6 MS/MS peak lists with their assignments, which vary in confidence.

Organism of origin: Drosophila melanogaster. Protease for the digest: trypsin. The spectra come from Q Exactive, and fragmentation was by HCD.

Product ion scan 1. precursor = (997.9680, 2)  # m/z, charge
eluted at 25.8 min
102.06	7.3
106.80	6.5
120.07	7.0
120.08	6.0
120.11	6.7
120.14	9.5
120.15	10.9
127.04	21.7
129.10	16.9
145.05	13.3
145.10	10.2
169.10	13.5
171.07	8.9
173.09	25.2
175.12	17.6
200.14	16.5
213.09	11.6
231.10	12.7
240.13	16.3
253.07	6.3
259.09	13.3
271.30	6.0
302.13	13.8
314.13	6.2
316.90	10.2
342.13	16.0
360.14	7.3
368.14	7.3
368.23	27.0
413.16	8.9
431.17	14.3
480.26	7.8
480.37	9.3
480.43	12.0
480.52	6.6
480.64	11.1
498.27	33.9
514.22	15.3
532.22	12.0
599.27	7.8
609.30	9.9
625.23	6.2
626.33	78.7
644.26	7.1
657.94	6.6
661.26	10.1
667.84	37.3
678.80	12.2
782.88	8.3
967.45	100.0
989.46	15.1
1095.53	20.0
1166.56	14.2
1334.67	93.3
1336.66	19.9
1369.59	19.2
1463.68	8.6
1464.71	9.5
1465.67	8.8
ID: TAEETEPAAKPEDQPPER (99%)
Chemical formula: C83H131N23O34; Monoisotopic mass: 1993.9229 Da; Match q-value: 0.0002; Measured neutral mass: 1993.921 Da; Residues whose order the peaks leave open: T1-A2, P7-A8, P11-D13, P15-E17
Ions assigned: {"967.45": "y_8", "1334.67": "y_12", "626.33": "y_5", "667.84": "y_12^2+", "498.27": "y_4", "368.23": "internal-PAAK", "173.09": "b_2", "1095.53": "y_9", "1369.59": "b_13", "175.12": "y_1", "200.14": "internal-AK", "240.13": "internal-PAA", "514.22": "b_5-H2O", "989.46": "p-NH3^2+", "431.17": "b_4", "1166.56": "y_10", "302.13": "b_3", "169.10": "internal-PA", "259.09": "internal-EE", "231.10": "internal-ET", "532.22": "b_5", "213.09": "internal-ET-H2O", "145.10": "a_2", "661.26": "b_6", "609.30": "y_5-NH3", "413.16": "b_4-H2O", "782.88": "y_14^2+", "480.26": "y_4-H2O", "102.06": "E immonium", "360.14": "internal-EET"}

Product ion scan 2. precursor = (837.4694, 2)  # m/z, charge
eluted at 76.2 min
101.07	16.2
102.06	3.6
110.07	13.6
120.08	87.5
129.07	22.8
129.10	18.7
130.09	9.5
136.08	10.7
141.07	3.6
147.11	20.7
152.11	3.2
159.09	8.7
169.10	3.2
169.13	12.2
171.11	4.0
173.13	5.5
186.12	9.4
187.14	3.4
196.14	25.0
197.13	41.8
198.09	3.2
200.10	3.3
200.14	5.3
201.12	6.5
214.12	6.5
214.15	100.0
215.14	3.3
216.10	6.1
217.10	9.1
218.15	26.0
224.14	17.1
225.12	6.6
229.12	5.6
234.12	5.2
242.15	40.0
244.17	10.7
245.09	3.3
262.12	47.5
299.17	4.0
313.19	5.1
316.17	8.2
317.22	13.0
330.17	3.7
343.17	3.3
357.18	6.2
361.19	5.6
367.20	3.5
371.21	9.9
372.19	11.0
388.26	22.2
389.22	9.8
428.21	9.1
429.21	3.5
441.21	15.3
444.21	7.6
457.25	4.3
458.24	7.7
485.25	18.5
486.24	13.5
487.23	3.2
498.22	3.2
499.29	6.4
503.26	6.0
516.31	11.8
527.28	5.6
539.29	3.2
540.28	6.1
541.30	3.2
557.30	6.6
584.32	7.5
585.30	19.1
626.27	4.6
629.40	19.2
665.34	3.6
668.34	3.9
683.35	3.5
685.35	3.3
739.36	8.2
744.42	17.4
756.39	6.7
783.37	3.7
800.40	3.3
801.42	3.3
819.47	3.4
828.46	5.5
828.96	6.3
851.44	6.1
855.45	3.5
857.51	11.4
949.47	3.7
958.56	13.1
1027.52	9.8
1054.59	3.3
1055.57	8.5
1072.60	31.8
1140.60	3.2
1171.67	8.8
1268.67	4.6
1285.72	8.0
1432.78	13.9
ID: QIFNVNTLDLQAVAK (90%)
Chemical formula: C75H124N20O23; Monoisotopic mass: 1672.9148 Da; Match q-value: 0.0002; Measured neutral mass: 1672.924 Da; Residues whose order the peaks leave open: Q1-I2
Ions assigned: {"214.15": "a_2", "120.08": "F immonium", "262.12": "internal-FN", "197.13": "internal-TL-H2O", "242.15": "b_2", "1072.60": "y_10", "218.15": "y_2", "388.26": "y_4", "147.11": "y_1", "629.40": "y_6", "585.30": "b_5-NH3", "129.10": "y_1-H2O", "485.25": "b_4-H2O", "744.42": "y_7", "224.14": "b_2-H2O", "101.07": "a_1", "1432.78": "y_13", "486.24": "b_4-NH3", "958.56": "y_9", "317.22": "y_3", "516.31": "y_5", "857.51": "y_8", "372.19": "b_3-NH3", "371.21": "b_3-H2O", "389.22": "b_3", "1027.52": "b_9-H2O", "130.09": "y_1-NH3", "186.12": "internal-NV-CO", "428.21": "internal-DLQA", "1171.67": "y_11", "1055.57": "y_10-NH3", "1285.72": "y_12", "444.21": "internal-NTLD", "584.32": "b_5-H2O", "225.12": "b_2-NH3", "201.12": "y_2-NH3", "214.12": "internal-NV", "499.29": "y_5-NH3", "828.96": "p-NH3^2+", "357.18": "internal-DLQ", "216.10": "internal-NT", "503.26": "b_4", "361.19": "internal-FNV", "229.12": "internal-LD", "828.46": "p-H2O^2+", "200.14": "y_2-H2O", "234.12": "internal-FN-CO", "313.19": "internal-LQA", "1268.67": "b_11-H2O", "299.17": "internal-QAV", "171.11": "internal-AV", "330.17": "internal-TLD", "429.21": "internal-NVNT", "187.14": "internal-TL-CO", "1054.59": "y_10-H2O", "215.14": "internal-TL", "200.10": "internal-QA", "198.09": "internal-NT-H2O", "1140.60": "b_10-H2O"}

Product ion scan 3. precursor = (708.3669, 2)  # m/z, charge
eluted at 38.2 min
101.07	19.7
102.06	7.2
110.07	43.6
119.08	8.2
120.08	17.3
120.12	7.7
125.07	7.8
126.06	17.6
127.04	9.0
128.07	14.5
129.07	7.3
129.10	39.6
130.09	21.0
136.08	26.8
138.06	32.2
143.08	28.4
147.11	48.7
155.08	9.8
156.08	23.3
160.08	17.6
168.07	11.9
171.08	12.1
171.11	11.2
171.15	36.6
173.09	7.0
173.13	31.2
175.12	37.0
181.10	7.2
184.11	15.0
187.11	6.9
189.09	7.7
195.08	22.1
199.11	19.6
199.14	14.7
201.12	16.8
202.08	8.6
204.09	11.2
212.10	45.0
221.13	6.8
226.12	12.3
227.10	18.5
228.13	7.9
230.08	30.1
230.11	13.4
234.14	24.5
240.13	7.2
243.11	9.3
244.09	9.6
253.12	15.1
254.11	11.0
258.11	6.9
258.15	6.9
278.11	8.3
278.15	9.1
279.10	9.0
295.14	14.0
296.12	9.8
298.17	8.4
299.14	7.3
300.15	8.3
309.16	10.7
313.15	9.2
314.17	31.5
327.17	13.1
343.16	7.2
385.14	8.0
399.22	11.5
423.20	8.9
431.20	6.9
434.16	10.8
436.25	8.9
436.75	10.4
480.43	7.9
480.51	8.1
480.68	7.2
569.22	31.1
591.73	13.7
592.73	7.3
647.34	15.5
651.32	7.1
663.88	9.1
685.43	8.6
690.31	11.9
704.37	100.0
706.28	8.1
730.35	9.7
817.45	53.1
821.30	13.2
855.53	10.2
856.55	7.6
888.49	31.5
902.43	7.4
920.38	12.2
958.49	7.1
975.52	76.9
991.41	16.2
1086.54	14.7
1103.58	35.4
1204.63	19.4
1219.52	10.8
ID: NPTQSAIGGNLTSR (99%)
Chemical formula: C57H98N20O22; Monoisotopic mass: 1414.7165 Da; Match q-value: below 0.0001; Measured neutral mass: 1414.719 Da; Residues whose order the peaks leave open: N1-P2, G9-S13
Ions assigned: {"704.37": "y_7", "975.52": "y_10", "817.45": "y_8", "212.10": "b_2", "175.12": "y_1", "1103.58": "y_11", "888.49": "y_9", "195.08": "b_2-NH3", "101.07": "Q immonium", "1204.63": "y_12", "647.34": "y_6", "184.11": "a_2", "1086.54": "y_11-NH3", "295.14": "b_3-H2O", "327.17": "internal-PTQ", "309.16": "internal-PTQ-H2O", "296.12": "b_3-NH3", "313.15": "b_3", "423.20": "b_4-H2O", "228.13": "internal-IGG", "958.49": "y_10-NH3"}

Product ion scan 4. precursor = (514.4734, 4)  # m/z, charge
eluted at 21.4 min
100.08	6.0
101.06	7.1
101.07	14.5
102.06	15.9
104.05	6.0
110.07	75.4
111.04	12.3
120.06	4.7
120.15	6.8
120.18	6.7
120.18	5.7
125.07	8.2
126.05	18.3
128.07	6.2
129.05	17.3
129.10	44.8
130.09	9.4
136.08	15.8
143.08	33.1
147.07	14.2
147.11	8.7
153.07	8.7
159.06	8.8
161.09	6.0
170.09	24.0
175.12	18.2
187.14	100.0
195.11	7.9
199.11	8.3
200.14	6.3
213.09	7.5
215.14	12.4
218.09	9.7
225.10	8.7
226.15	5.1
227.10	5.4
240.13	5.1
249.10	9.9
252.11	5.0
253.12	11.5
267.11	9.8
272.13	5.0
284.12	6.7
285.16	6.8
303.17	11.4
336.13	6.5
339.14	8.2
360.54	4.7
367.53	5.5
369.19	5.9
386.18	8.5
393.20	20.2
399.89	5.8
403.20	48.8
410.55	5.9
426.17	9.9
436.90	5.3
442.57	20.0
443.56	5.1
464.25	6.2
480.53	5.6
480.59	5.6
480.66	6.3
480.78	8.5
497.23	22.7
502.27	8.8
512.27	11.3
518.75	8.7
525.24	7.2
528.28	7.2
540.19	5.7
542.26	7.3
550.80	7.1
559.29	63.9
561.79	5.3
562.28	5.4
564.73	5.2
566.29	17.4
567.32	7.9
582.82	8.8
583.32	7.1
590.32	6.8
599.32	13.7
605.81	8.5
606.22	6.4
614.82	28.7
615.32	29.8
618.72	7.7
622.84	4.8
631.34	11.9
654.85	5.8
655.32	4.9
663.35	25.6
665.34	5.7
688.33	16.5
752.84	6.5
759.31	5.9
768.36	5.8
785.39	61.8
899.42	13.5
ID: NMEHSM[Oxidation]VSSHNPEGVNNR (75%) or NM[Oxidation]EHSMVSSHNPEGVNNR (25%)
Measured neutral mass: 2053.864 Da
Ions assigned (top candidate): {"110.07": "H immonium", "559.29": "y_5", "785.39": "y_7", "403.20": "y_3", "497.23": "internal-PEGVN", "393.20": "y_7^2+", "175.12": "y_1", "688.33": "y_6", "102.06": "E immonium", "899.42": "y_8", "426.17": "internal-SSHN", "218.09": "a_2", "502.27": "y_4", "518.75": "y_9^2+", "386.18": "y_3-NH3", "339.14": "internal-SHN", "542.26": "y_5-NH3", "284.12": "internal-PEG", "104.05": "M immonium", "768.36": "y_7-NH3", "272.13": "y_2-NH3", "655.32": "y_12^2+"}

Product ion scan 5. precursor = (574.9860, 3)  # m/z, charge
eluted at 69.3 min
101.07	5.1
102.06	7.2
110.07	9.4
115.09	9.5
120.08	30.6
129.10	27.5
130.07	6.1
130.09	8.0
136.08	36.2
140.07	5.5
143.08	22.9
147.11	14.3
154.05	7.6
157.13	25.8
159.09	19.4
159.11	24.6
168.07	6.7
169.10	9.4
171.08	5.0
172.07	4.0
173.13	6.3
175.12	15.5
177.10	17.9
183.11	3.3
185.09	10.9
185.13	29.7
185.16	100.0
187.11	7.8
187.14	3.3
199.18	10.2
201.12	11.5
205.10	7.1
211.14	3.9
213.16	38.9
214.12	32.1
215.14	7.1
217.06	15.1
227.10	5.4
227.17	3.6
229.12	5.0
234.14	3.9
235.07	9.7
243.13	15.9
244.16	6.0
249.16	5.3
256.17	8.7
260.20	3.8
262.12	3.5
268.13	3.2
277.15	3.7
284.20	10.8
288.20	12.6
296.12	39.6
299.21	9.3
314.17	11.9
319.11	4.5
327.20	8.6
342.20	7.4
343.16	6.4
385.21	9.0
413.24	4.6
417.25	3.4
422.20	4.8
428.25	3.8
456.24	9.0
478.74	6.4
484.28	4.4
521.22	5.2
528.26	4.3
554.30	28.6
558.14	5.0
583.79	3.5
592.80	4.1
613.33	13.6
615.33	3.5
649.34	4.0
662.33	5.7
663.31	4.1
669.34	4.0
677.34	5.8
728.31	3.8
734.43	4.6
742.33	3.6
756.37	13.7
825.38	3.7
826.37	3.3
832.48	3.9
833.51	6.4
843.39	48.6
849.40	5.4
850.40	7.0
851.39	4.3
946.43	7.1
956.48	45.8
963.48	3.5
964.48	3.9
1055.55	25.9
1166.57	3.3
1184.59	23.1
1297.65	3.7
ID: VIAAALEVLSSDHELR (99%)
Chemical formula: C75H127N21O25; Monoisotopic mass: 1721.9312 Da; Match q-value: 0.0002; Measured neutral mass: 1721.936 Da; Residues whose order the peaks leave open: V1-I2
Ions assigned: {"185.16": "a_2", "843.39": "y_7", "956.48": "y_8", "213.16": "b_2", "214.12": "internal-AAA", "554.30": "y_4", "1055.55": "y_9", "1184.59": "y_10", "175.12": "y_1", "756.37": "y_6", "288.20": "y_2", "314.17": "internal-ALE", "284.20": "b_3", "110.07": "H immonium", "385.21": "internal-AALE", "256.17": "internal-IAA", "327.20": "internal-IAAA", "342.20": "internal-LEV", "102.06": "E immonium", "478.74": "y_8^2+", "422.20": "y_7^2+", "592.80": "y_10^2+", "649.34": "y_11^2+", "669.34": "y_5", "825.38": "y_7-H2O", "583.79": "y_10-H2O^2+", "417.25": "y_3", "1166.57": "y_10-H2O", "826.37": "y_7-NH3"}

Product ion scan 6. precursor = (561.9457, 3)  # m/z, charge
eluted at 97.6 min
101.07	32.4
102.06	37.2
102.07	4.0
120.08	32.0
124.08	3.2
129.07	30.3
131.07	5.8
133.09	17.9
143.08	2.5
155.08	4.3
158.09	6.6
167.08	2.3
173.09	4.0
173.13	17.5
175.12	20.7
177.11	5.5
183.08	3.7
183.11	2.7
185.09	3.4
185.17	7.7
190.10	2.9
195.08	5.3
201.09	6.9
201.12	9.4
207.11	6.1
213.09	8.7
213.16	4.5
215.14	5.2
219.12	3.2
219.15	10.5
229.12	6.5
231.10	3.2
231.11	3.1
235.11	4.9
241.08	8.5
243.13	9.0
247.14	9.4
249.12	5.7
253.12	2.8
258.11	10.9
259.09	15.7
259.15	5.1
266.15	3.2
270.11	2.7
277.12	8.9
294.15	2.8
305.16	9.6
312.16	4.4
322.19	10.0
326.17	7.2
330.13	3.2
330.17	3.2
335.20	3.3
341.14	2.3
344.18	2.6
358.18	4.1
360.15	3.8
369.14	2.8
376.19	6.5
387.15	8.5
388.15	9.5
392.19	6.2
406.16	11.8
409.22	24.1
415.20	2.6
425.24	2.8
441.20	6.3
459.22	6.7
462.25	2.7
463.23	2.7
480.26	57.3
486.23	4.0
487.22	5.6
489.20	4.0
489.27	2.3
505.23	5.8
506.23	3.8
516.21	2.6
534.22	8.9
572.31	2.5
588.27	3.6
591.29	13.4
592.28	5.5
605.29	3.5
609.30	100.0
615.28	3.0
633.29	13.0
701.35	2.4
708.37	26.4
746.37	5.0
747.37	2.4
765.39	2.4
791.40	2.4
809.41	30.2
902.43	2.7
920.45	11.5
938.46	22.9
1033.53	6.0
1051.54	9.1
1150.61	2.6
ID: GAEEFVIETVEASFR (99%)
Chemical formula: C75H114N18O26; Monoisotopic mass: 1682.8152 Da; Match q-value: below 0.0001; Measured neutral mass: 1682.815 Da; Residues whose order the peaks leave open: G1-A2
Ions assigned: {"609.30": "y_5", "480.26": "y_4", "102.06": "E immonium", "101.07": "a_2", "120.08": "F immonium", "129.07": "b_2", "809.41": "y_7", "708.37": "y_6", "409.22": "y_3", "938.46": "y_8", "175.12": "y_1", "173.13": "internal-TV-CO", "259.09": "internal-EE", "591.29": "y_5-H2O", "633.29": "b_6", "406.16": "internal-EEF", "920.45": "y_8-H2O", "258.11": "b_3", "219.15": "internal-FV-CO", "322.19": "y_2", "305.16": "y_2-NH3", "388.15": "internal-EEF-H2O", "201.12": "internal-TV", "247.14": "internal-FV", "1051.54": "y_9", "243.13": "internal-IE", "534.22": "b_5", "277.12": "internal-EF", "213.09": "internal-ET-H2O", "241.08": "internal-EE-H2O", "387.15": "b_4", "185.17": "internal-VI-CO", "326.17": "internal-IET-H2O", "201.09": "internal-AE", "158.09": "y_1-NH3", "376.19": "internal-EFV", "229.12": "internal-VE", "392.19": "y_3-NH3", "207.11": "internal-SF-CO", "1033.53": "y_9-H2O", "505.23": "internal-EEFV", "249.12": "internal-EF-CO", "215.14": "internal-IE-CO", "746.37": "b_7", "235.11": "internal-SF", "213.16": "internal-VI", "358.18": "internal-EFV-H2O", "173.09": "internal-AE-CO", "506.23": "a_5", "183.08": "internal-AE-H2O", "605.29": "a_6", "231.10": "internal-ET", "330.13": "internal-AEE", "615.28": "b_6-H2O", "369.14": "b_4-H2O", "463.23": "y_4-NH3", "183.11": "internal-TV-H2O", "462.25": "y_4-H2O", "344.18": "internal-IET", "1150.61": "y_10", "516.21": "b_5-H2O", "791.40": "y_7-H2O", "489.27": "internal-EFVI"}